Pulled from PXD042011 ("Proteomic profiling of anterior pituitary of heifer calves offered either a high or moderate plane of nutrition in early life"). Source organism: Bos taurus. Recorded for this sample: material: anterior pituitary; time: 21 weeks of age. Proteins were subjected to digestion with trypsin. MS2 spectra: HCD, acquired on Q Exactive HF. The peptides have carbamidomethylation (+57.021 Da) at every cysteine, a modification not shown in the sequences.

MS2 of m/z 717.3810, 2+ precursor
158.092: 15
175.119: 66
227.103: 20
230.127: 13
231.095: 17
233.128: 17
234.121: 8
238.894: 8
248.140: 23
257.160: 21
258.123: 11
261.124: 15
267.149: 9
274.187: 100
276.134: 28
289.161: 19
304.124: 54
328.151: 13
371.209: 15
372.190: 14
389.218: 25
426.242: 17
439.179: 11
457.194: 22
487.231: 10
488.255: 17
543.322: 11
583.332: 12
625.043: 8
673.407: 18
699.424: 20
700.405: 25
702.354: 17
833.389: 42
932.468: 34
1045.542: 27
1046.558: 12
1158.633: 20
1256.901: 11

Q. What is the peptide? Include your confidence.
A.
- QFILVMNALDNR 0.99

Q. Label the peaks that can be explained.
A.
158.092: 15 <y1-NH3>
175.119: 66 <y1>
227.103: 20 <n/a>
230.127: 13 <n/a>
231.095: 17 <n/a>
233.128: 17 <n/a>
234.121: 8 <n/a>
238.894: 8 <n/a>
248.140: 23 <a2>
257.160: 21 <n/a>
258.123: 11 <b2-H2O>
261.124: 15 <n/a>
267.149: 9 <n/a>
274.187: 100 <n/a>
276.134: 28 <b2>
289.161: 19 <y2>
304.124: 54 <n/a>
328.151: 13 <n/a>
371.209: 15 <b3-H2O>
372.190: 14 <b3-NH3>
389.218: 25 <b3>
426.242: 17 <n/a>
439.179: 11 <n/a>
457.194: 22 <n/a>
487.231: 10 <n/a>
488.255: 17 <n/a>
543.322: 11 <n/a>
583.332: 12 <n/a>
625.043: 8 <n/a>
673.407: 18 <n/a>
699.424: 20 <n/a>
700.405: 25 <n/a>
702.354: 17 <y6>
833.389: 42 <y7>
932.468: 34 <y8>
1045.542: 27 <y9>
1046.558: 12 <n/a>
1158.633: 20 <y10>
1256.901: 11 <n/a>

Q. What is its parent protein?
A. SUMO-activating enzyme subunit 2 (UBA2, A4FV12), residues 108 to 119.